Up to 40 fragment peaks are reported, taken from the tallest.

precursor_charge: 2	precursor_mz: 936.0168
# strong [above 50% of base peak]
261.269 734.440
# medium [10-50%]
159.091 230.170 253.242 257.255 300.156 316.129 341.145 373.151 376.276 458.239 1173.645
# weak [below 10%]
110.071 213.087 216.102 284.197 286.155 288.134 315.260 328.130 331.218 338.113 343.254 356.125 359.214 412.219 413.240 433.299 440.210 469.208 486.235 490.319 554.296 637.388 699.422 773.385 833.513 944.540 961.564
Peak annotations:
376.28	y1
490.32	y2
637.39	y3
734.44	y4
833.51	y5
961.56	y6
1173.65	y8
316.13	b2
373.15	b3
486.24	b4
944.54	y6-17
288.13	a2
458.24	a4
213.09	int PD
284.20	int GLI
300.16	int EGL
341.15	int PDQ
413.24	int EGLI
440.21	int VPDQ
159.09	W immonium
230.17	tag ion
Sequence: WEGLIVPDQVPFNK(+229.16) (confidence 99%)
PTMs: a TMT 6/10/11-plex tag on K14
Formula: C86[13C]4H136N19[15N]O23
Precursor error: -0.1 ppm
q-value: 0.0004
Order not shown by the fragments: W1-E2, I5-V6, P7-D8

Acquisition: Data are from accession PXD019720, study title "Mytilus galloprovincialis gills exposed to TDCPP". The sample derives from Mytilus galloprovincialis. Gill proteins extracted in urea/thiourea/CHAPS, pooled (4 gills), acetone-precipitated, reduced, alkylated, trypsin-digested, TMT6plex-labelled, high-pH reversed-phase fractionated (8 fractions); nanoLC-MS/MS on an LTQ Orbitrap Elite. Experimental condition: run type: fraction series; material: gills; mixed conditions: control, solvent control (acetone) and TDCPP 10 µg/L at 7 and 28 days; extract: high pH reversed-phase peptide fraction; fraction: fraction 5. enzyme=trypsin. Data were collected on LTQ Orbitrap Elite.